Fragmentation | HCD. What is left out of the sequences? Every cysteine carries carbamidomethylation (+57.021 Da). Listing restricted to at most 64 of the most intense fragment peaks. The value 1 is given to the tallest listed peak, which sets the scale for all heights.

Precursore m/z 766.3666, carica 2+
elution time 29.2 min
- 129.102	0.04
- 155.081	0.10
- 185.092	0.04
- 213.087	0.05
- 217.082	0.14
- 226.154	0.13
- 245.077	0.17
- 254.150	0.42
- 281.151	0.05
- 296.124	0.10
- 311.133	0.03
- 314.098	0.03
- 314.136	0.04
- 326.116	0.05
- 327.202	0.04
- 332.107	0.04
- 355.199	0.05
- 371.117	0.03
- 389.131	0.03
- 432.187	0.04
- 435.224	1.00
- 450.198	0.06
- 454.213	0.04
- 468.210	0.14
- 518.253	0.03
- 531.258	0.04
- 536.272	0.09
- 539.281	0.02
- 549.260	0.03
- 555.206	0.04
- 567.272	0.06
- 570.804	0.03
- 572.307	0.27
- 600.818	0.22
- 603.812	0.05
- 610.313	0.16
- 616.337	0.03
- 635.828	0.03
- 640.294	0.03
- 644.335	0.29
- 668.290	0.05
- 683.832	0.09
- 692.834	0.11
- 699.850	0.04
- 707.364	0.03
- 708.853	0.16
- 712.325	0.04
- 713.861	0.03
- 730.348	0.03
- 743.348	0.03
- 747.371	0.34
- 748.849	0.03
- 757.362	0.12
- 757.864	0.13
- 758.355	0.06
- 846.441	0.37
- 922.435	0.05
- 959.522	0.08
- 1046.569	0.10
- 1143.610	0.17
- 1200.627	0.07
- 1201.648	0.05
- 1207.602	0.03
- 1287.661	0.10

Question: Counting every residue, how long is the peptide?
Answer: Length: 13 residues.

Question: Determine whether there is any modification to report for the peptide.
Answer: The answer is no.

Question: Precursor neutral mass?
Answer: The neutral mass is 1530.719 Da, from (m/z − 1.00728) × 2.

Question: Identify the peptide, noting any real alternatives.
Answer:
- DESGPSIVHRKCF | 99%

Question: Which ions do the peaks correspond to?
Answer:
155.081 int. GP
185.092 int. PS
217.082 a_2
245.077 b_2
314.098 b_3-H2O
326.116 y_2
332.107 b_3
355.199 int. GPSI
371.117 b_4-H2O
389.131 b_4
454.213 y_3
531.258 b_10-NH3 2+
555.206 b_6-H2O
572.307 y_9 2+
600.818 y_10 2+
603.812 b_11 2+
610.313 y_4
635.828 y_11-NH3 2+
644.335 y_11 2+
668.290 b_7-H2O
683.832 b_12 2+
699.850 y_12-H2O 2+
708.853 y_12 2+
730.348 y_5-NH3
747.371 y_5
757.362 precursor-H2O 2+
757.864 precursor-NH3 2+
846.441 y_6
922.435 b_9
959.522 y_7
1046.569 y_8
1143.610 y_9
1200.627 y_10
1287.661 y_11